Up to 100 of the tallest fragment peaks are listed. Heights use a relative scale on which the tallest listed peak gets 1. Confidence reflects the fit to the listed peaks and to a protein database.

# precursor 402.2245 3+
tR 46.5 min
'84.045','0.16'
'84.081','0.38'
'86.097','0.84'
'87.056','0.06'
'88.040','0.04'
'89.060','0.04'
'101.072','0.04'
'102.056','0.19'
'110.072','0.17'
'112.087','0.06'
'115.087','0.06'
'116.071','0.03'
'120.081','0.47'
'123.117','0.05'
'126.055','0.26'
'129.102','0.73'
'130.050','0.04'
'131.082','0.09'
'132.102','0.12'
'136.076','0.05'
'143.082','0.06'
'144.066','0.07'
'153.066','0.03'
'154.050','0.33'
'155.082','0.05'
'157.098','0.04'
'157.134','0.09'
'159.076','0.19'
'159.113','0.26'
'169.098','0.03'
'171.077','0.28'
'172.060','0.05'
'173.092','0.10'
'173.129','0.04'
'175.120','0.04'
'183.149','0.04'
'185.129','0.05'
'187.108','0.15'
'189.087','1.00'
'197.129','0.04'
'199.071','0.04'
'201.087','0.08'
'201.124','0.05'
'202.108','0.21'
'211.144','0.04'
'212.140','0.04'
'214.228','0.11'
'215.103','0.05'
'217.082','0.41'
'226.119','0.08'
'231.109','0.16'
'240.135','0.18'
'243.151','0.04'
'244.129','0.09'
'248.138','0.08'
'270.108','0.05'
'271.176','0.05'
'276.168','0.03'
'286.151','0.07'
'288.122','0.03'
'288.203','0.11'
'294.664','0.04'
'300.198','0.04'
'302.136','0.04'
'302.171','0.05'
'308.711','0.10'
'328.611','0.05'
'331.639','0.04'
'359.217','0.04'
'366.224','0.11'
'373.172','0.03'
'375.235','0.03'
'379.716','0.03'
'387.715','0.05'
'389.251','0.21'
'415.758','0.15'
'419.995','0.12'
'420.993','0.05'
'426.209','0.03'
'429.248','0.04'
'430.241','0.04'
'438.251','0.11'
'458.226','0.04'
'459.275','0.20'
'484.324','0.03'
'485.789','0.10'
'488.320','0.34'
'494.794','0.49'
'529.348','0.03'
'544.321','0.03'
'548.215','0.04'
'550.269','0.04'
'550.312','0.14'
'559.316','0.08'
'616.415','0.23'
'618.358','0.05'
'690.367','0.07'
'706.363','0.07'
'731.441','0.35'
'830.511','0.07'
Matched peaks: 132.102 y1, 288.203 y2, 389.251 y3, 488.320 y4, 616.415 y5, 308.711 y5(2+), 731.441 y6, 366.224 y6(2+), 830.511 y7, 415.758 y7(2+), 459.275 y8(2+), 494.794 y9(2+), 559.316 y10(2+), 217.082 b2, 288.122 b3, 271.176 y2-17, 300.198 y5-17(2+), 485.789 y9-18(2+), 550.312 y10-18(2+), 199.071 b2-18, 270.108 b3-18, 189.087 a2, 131.082 AS-28 internal, 159.076 AS internal, 159.113 SV-28 internal, 169.098 SV-18 internal, 173.092 EA-28 internal, 173.129 VT-28 internal, 187.108 SV internal, 201.087 EA internal, 201.124 VT internal, 215.103 VD internal, 244.129 DK internal, 302.136 SVD internal, 373.172 ASVD internal, 84.045 imm. E-18, 84.081 imm. K-17, 86.097 imm. L/I, 88.040 imm. D, 102.056 imm. E, 112.087 imm. R-17
Proposed peptides:
1. SEASVDKVTRL | 0.99
Formula: C50H89N15O19
Calculated monoisotopic mass: 1203.6459 Da
Backbone bonds with an ion: 10 of 10
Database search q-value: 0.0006
Species: Homo sapiens
Observed mass: 1203.652 Da

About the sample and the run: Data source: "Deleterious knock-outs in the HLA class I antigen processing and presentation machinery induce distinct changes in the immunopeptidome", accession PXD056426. Biological source: Homo sapiens. Experimental condition: strain: HAP1; material: cultured cells; extract: HLA class I immunopeptides (W6/32 immunoprecipitation). The experiment did not involve protease digestion of the sample. The instrument was Q Exactive HF, and the fragmentation method was HCD.